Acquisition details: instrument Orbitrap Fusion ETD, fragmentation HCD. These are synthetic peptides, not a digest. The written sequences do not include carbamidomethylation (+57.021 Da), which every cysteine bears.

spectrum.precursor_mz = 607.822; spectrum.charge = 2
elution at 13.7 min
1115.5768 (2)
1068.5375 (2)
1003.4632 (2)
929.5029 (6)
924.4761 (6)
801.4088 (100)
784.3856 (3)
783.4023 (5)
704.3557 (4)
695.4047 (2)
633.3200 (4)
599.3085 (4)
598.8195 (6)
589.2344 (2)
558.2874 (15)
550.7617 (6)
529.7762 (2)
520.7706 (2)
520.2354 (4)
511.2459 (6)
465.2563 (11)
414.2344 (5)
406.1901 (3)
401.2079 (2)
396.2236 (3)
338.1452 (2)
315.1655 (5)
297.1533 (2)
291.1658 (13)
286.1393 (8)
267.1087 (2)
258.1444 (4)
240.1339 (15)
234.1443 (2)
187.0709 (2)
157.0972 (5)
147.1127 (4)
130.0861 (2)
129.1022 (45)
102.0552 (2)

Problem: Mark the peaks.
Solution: immonium E = 102.0552, a(2) = 129.1022, y(1)-NH3 = 130.0861, y(1) = 147.1127, b(2) = 157.0972, internal-GE = 187.0709, y(2) = 234.1443, a(3) = 258.1444, b(3) = 286.1393, y(3) = 291.1658, internal-GEK-H2O = 297.1533, internal-GEK = 315.1655, b(4)-H2O = 396.2236, y(8)^2+ = 401.2079, y(4) = 406.1901, b(4) = 414.2344, y(9)^2+ = 465.2563, internal-PALND = 511.2459, y(5) = 520.2354, y(10)-H2O^2+ = 520.7706, y(10)^2+ = 529.7762, y(11)^2+ = 558.2874, prec-H2O^2+ = 598.8195, prec-NH3^2+ = 599.3085, y(6) = 633.3200, b(7) = 695.4047, y(7) = 704.3557, y(8)-H2O = 783.4023, y(8)-NH3 = 784.3856, y(8) = 801.4088, b(9) = 924.4761, y(9) = 929.5029, b(11) = 1068.5375, y(11) = 1115.5768

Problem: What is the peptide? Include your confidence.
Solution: VGEKPALNDGSK 99%

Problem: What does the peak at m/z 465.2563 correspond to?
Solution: The signal at m/z 465.2563 corresponds to y(9)^2+, namely the last 9 residues (KPALNDGSK), charge 2+.

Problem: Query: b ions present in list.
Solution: b2, b3, b4, b7, b9 and b11.